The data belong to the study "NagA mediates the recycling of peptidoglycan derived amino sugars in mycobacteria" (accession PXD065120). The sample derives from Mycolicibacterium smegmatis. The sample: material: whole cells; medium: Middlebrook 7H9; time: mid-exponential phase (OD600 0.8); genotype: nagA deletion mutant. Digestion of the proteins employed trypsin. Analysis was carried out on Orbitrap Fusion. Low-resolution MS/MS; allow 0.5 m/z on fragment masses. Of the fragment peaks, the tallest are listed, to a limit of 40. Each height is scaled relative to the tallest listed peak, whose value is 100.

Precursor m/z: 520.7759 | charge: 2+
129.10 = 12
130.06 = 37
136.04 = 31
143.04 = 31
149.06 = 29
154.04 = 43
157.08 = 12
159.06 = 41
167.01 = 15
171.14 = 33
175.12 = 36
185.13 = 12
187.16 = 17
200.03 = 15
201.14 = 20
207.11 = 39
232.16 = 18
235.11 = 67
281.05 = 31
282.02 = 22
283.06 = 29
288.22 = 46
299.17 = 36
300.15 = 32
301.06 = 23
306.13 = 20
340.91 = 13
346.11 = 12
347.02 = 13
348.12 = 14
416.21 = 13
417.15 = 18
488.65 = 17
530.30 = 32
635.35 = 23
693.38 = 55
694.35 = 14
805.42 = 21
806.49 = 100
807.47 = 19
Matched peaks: 175.12 -> y1, 288.22 -> y2, 417.15 -> y3, 530.30 -> y4, 693.38 -> y5, 806.49 -> y6, 235.11 -> b2, 348.12 -> b3, 157.08 -> y1-H2O, 207.11 -> a2, 136.04 -> immonium Y, 694.35 -> y5 isotope, 807.47 -> y6 isotope
Likeliest peptide: SM(+15.99)LYLEIR 0.99
Mods: oxidation on M2
Elemental formula: C46H77N11O14S
Theoretical neutral mass: 1039.5372 Da
Matched intensity: 43%
Source protein: Diol/glycerol dehydratase large subunit domain-containing protein (MSMEI_1510, I7FGK5)
Position in protein: 287-294
Residues whose order the peaks leave open: S1-M2